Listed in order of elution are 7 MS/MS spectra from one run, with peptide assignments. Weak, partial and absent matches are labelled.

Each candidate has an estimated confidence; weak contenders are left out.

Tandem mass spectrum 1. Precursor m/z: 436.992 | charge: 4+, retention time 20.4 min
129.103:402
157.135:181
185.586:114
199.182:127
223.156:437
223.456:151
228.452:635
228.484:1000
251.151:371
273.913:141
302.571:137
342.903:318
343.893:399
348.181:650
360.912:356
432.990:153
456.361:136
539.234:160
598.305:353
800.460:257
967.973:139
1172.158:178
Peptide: HLLAARPPGHPGAAHSR
Confidence: tentative, 60%
Labelled peaks:
223.156 a2
251.151 b2
348.181 y7²⁺
598.305 y6

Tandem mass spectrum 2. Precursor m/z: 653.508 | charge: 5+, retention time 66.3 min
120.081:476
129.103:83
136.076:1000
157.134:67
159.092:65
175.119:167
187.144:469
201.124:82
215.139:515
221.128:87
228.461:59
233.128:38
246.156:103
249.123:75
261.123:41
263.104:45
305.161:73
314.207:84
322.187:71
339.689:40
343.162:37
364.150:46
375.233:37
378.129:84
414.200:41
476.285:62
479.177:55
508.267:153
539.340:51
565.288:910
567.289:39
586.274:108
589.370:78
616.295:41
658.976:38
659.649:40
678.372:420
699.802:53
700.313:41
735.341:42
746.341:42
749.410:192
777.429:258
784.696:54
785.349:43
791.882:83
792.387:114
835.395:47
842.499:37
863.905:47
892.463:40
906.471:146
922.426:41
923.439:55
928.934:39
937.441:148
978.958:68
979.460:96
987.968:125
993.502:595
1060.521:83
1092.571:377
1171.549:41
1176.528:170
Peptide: unidentified
Seems to contain ions of: TLVSEGMLTSLR [z=2] - y1 175.119, b2 215.139, b3 314.207, y3 375.233, y4 476.285, y5 589.370, y7 777.429, y8 906.471, y9 993.502, y10 1092.571

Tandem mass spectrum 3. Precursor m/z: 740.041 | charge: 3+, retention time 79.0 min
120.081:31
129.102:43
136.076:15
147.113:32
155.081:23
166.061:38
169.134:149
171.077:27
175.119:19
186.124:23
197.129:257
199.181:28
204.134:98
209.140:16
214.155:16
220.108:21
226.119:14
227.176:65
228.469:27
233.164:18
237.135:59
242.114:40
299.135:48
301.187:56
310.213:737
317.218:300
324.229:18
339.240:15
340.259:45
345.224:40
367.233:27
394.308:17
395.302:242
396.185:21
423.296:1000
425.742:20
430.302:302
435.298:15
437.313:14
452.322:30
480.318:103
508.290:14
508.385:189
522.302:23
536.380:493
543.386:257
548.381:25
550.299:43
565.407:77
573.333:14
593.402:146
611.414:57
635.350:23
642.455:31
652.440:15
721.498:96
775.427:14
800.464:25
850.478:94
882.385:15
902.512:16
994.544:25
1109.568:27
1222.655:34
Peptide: unknown

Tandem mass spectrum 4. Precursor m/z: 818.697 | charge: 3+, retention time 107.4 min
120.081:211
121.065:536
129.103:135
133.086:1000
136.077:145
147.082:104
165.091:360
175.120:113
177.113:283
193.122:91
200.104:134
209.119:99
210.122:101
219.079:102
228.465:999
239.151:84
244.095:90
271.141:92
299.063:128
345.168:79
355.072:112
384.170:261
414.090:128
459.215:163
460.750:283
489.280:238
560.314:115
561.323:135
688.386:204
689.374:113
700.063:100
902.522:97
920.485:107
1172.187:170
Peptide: no confident match

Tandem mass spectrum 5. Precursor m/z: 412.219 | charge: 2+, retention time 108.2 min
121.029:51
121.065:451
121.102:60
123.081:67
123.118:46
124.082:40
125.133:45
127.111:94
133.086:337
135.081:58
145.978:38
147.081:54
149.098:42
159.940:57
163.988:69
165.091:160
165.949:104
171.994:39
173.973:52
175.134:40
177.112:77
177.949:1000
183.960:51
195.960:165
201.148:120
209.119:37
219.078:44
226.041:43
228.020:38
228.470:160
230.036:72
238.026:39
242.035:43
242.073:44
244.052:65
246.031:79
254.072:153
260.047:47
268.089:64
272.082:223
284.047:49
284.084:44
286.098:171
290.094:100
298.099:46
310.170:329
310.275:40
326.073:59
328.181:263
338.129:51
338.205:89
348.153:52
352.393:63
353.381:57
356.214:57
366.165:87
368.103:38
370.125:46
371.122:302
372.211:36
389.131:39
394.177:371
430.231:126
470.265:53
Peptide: no reliable match

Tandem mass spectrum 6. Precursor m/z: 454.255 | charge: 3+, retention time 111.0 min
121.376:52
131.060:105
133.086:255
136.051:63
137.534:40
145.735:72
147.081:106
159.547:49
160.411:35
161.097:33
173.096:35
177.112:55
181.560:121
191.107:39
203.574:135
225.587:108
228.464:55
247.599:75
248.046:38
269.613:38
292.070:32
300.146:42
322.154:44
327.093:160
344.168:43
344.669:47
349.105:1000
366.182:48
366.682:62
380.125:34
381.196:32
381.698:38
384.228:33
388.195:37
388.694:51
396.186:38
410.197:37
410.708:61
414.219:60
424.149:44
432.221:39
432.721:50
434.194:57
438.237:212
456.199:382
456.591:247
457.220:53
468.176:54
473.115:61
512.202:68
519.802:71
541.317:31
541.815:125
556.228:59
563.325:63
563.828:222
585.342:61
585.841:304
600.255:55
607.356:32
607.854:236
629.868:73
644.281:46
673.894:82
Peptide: unassigned

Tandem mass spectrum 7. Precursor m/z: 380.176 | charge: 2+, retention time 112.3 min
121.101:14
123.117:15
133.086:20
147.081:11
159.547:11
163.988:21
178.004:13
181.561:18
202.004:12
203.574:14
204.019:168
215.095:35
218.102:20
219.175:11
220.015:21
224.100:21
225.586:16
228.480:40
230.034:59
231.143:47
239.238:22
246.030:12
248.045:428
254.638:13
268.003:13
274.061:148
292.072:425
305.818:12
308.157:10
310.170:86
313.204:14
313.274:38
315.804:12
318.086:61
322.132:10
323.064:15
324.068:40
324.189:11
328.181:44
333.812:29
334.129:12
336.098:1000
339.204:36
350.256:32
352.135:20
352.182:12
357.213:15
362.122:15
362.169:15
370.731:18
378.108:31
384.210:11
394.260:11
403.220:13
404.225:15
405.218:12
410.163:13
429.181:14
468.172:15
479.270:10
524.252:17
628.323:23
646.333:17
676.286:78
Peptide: no confident match

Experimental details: The sample comes from Homo sapiens. The sample: strain: HEK-293T; material: nuclear extract; extract: mNeonGreen-Trap immunoprecipitation. The proteins were cleaved with trypsin. The instrument was Orbitrap Exploris 480, and the fragmentation method was HCD.